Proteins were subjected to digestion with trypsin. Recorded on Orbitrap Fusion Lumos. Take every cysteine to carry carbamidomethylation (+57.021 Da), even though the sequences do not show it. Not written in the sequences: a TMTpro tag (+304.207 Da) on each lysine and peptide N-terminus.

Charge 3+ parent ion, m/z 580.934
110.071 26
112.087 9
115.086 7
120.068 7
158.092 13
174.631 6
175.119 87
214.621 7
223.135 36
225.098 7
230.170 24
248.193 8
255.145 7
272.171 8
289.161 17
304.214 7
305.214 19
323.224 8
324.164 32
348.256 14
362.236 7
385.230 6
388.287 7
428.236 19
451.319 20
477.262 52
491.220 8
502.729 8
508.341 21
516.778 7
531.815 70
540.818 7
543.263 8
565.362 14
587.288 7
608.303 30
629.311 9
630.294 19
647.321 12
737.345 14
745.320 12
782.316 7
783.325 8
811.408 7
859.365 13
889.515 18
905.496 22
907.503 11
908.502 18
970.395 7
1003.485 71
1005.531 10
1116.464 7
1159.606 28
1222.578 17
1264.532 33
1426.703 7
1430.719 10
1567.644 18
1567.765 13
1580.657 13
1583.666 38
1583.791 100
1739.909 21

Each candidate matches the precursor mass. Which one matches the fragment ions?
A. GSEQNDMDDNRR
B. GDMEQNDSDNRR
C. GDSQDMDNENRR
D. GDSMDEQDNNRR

B, which is GDMEQNDSDNRR.

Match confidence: high
Peak annotations: 112.09: Imm-R-NH3, 158.09: y_1-NH3, 175.12: y_1, 214.62: y_3-NH3²⁺, 223.14: y_3²⁺, 305.21: cleaved tag, 324.16: y_5²⁺, 362.24: b_1, 428.24: y_3-NH3, 477.26: b_2, 502.73: y_8²⁺, 543.26: y_4-NH3, 608.30: b_3, 629.31: y_5-H2O, 630.29: y_5-NH3, 647.32: y_5, 737.35: b_4, 745.32: y_6-NH3, 859.37: y_7-NH3, 1116.46: y_9-NH3, 1264.53: y_10